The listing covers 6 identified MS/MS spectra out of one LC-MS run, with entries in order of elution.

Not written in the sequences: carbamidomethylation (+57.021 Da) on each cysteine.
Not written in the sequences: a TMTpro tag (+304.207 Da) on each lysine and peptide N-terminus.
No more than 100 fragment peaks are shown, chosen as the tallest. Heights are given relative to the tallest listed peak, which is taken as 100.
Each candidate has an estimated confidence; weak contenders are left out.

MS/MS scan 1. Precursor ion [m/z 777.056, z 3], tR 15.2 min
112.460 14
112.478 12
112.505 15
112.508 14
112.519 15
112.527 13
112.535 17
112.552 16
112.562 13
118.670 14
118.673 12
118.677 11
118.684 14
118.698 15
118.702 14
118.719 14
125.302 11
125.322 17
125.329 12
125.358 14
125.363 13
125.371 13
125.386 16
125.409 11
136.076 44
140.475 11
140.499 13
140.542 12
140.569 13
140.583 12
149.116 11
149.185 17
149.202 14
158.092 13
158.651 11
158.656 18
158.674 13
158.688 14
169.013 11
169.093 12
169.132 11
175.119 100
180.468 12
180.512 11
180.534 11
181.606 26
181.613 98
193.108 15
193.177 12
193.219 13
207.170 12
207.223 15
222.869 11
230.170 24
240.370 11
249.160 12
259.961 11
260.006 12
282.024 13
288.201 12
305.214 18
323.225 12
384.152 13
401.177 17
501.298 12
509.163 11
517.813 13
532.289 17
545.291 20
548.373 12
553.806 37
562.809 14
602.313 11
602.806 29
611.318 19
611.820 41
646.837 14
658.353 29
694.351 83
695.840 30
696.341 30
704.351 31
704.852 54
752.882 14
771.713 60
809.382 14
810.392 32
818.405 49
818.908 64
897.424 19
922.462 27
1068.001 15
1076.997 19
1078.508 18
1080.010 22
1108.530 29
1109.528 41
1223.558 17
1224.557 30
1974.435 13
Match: RRPYNDDADIDYINER - 0.90
Order taken from the database: R1-D6, Y12-E15
What each peak is: 175.119 y1 | 694.351 y5 | 818.908 b11++ 13C | 818.405 b11++ | 136.076 immonium Y | 553.806 b6++ | 704.351 b9++ | 696.341 b9-NH3++ 13C | 695.840 b9-NH3++ | 602.806 b7-NH3++ | 1108.530 y9 | 922.462 y7 | 545.291 b6-NH3++ | 611.318 b7++ | 305.214 whole tag | 401.177 y3-NH3 | 1223.558 y10 | 809.382 y6 | 646.837 b8++ | 158.092 y1-NH3 | 602.313 b7-H2O++

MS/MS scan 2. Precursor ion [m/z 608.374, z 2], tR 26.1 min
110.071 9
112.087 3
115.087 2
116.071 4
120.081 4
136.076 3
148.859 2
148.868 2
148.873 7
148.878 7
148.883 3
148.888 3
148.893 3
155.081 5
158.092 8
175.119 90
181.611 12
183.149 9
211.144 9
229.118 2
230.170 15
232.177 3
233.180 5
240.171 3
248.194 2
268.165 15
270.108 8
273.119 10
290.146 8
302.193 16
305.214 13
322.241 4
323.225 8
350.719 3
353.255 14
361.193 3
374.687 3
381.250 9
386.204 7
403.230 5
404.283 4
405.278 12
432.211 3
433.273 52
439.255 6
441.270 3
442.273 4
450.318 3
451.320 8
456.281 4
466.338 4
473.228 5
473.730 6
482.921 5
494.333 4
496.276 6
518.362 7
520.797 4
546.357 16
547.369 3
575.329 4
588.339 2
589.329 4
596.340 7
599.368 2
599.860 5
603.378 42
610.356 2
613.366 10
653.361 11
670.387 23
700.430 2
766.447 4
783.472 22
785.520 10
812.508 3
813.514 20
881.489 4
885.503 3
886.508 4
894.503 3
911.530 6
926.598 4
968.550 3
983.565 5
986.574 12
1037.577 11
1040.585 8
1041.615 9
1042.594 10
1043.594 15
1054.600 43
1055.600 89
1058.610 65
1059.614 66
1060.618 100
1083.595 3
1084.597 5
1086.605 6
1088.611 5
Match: QIGPLIDR - 0.99
Order taken from the database: none
What each peak is: 175.119 y1 | 433.273 b1 | 603.378 b3 | 670.387 y6 | 783.472 y7 | 813.514 b5 | 546.357 b2 | 268.165 int IGP | 305.214 whole tag | 405.278 a1 | 653.361 y6-NH3 | 785.520 a5 | 613.366 y5 | 273.119 y2-NH3 | 381.250 int IGPL | 158.092 y1-NH3 | 290.146 y2 | 596.340 y5-NH3 | 518.362 a2 | 386.204 y3-NH3 | 439.255 int PLID | 403.230 y3 | 599.860 parent-NH3++ | 766.447 y7-NH3 | 926.598 b6 | 112.087 immonium R-NH3 | 700.430 b4 | 599.368 parent-H2O++

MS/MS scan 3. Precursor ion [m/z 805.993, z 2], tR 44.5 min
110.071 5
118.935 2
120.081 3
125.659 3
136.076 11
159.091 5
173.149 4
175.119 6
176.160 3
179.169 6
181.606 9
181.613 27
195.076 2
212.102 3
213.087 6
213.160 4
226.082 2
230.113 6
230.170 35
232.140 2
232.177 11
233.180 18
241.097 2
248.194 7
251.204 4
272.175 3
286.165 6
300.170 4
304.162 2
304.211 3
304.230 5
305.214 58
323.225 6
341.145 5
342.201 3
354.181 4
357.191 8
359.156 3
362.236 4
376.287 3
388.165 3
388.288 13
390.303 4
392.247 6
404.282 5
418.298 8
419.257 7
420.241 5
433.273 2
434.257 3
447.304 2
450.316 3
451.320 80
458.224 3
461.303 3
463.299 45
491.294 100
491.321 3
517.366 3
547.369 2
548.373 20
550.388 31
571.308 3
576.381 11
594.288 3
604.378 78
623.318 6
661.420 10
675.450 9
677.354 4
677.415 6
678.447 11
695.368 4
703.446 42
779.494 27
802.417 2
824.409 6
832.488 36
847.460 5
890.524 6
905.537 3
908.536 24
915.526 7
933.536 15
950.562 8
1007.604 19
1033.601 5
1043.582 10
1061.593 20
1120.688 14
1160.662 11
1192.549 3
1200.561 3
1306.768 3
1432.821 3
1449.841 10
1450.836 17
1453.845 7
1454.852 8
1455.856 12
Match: WLVETQVK - 0.99
Order taken from the database: none
What each peak is: 491.294 b1 | 451.320 y1 | 604.378 b2 | 305.214 whole tag | 463.299 a1 | 703.446 b3 | 832.488 b4 | 550.388 y2 | 779.494 y4 | 908.536 y5 | 1061.593 b6 | 1007.604 y6 | 933.536 b5 | 1120.688 y7 | 1160.662 b7 | 678.447 y3 | 576.381 a2 | 661.420 y3-NH3 | 1043.582 b6-H2O | 675.450 a3 | 915.526 b5-H2O | 890.524 y5-H2O | 230.113 int TQ | 159.091 immonium W | 1033.601 a6 | 341.145 int ETQ-H2O | 213.160 int LV | 905.537 a5 | 359.156 int ETQ | 458.224 int VETQ | 212.102 int TQ-H2O | 342.201 int LVE

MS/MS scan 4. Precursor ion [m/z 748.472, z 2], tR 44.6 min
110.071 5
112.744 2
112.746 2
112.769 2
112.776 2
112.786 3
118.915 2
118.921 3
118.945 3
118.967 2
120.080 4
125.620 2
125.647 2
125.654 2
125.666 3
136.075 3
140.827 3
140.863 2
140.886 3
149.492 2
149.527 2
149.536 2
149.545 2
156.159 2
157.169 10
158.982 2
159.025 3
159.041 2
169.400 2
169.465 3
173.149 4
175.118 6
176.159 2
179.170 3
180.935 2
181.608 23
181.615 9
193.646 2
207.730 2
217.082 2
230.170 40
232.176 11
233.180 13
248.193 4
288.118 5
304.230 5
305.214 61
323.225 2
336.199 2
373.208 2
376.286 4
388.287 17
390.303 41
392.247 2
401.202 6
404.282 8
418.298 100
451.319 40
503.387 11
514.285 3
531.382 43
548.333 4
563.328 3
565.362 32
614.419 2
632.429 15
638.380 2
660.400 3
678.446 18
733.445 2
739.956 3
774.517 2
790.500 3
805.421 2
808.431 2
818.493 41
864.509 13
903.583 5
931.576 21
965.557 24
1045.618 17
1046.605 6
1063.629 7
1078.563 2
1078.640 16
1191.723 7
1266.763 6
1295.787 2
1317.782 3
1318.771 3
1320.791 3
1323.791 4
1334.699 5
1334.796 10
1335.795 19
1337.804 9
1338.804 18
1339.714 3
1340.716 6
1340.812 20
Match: LITDALNK - 0.98
Order taken from the database: D4-A5
What each peak is: 418.298 b1 | 305.214 whole tag | 531.382 b2 | 390.303 a1 | 818.493 b5 | 451.319 y1 | 565.362 y2 | 965.557 y6 | 931.576 b6 | 678.446 y3 | 1045.618 b7 | 1078.640 y7 | 632.429 b3 | 864.509 y5 | 503.387 a2 | 401.202 int ITDA | 288.118 int TDA | 903.583 a6 | 548.333 y2-NH3 | 790.500 a5 | 739.956 parent-NH3++ | 614.419 b3-H2O | 217.082 int TD

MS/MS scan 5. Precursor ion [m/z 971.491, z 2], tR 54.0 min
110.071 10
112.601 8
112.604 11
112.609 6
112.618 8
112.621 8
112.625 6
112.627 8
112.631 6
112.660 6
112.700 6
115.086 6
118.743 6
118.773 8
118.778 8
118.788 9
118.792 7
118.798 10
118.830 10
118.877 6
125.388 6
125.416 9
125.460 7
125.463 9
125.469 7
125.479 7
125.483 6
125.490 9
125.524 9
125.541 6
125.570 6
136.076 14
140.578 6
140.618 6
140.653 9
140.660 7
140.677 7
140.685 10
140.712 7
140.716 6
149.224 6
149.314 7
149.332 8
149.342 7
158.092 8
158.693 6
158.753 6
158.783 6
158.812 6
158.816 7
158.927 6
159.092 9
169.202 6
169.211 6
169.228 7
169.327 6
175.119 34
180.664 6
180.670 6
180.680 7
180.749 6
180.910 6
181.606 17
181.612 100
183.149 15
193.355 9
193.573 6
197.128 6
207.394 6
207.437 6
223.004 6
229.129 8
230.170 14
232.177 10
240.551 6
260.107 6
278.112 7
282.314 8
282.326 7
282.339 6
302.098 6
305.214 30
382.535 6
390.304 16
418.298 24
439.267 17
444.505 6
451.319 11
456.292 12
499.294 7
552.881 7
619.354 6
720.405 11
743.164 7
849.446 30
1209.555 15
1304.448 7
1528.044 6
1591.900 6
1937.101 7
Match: LWEGMGDETYPLAR - 0.99
Order taken from the database: W2-E3, G4-D7, P11-A13
What each peak is: 175.119 y1 | 849.446 y7 | 305.214 whole tag | 418.298 b1 | 439.267 y4-NH3 | 390.304 a1 | 1209.555 y11 | 136.076 immonium Y | 456.292 y4 | 720.405 y6 | 159.092 immonium W | 229.129 y2-NH3 | 158.092 y1-NH3 | 619.354 y5 | 302.098 int GDE

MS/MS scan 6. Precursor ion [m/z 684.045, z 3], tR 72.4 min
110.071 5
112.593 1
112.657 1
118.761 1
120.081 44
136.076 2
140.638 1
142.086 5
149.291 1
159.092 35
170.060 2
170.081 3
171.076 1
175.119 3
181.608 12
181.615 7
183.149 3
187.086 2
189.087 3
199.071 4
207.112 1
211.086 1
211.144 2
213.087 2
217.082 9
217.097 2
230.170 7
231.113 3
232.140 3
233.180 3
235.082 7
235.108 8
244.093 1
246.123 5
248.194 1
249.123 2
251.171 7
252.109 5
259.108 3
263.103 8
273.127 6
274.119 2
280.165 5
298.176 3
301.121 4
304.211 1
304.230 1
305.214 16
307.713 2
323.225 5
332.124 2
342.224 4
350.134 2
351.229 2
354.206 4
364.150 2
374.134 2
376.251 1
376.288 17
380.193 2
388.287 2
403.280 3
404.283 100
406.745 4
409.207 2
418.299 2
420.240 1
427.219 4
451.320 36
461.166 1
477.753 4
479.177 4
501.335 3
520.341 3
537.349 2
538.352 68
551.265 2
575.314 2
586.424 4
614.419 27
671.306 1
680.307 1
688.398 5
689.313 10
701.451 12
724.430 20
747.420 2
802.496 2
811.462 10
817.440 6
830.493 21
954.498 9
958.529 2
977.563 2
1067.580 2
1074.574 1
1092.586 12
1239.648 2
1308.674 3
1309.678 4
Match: VPLSEFDFSWSK - 0.99
Order taken from the database: none
What each peak is: 404.283 b1 | 538.352 y2 | 120.081 immonium F | 451.320 y1 | 159.092 immonium W | 614.419 b3 | 830.493 b5 | 724.430 y3 | 376.288 a1 | 305.214 whole tag | 1092.586 b7 | 701.451 b4 | 811.462 y4 | 689.313 int PLSEFD | 217.082 int SE | 263.103 int FD | 235.108 int FS | 246.123 int SW-CO | 280.165 int PLS-H2O | 354.206 y3-NH3++ | 199.071 int SE-H2O | 479.177 int SEFD | 1309.678 b9-H2O 13C | 427.219 int PLSE | 586.424 a3 | 1308.674 b9-H2O | 298.176 int PLS | 189.087 int SE-CO | 183.149 int PL-CO | 501.335 b2 | 520.341 y2-H2O | 332.124 int DFS-H2O | 211.144 int PL | 977.563 b6 | 802.496 a5 | 217.097 int FS-H2O | 274.119 int SW | 1239.648 b8 | 958.529 y5 | 364.150 int SEF | 350.134 int DFS | 207.112 int FS-CO | 1074.574 b7-H2O

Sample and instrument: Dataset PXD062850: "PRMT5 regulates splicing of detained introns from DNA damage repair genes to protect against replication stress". The origin of the sample is Homo sapiens. The study asks why Merkel cell carcinoma cells are sensitive to PRMT5 inhibition. Cells were treated with a PRMT5 inhibitor for 4, 8 or 12 days and profiled by multiplexed TMT proteomics, alongside CRISPR screening and transcriptome analysis of detained intron splicing. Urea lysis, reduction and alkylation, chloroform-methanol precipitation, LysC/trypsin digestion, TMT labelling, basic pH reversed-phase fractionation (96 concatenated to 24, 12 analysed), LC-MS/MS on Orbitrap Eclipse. Conditions of this sample: material: Merkel cell carcinoma cells. Digested with trypsin. For these measurements the instrument was Orbitrap Eclipse and fragmentation was done by HCD.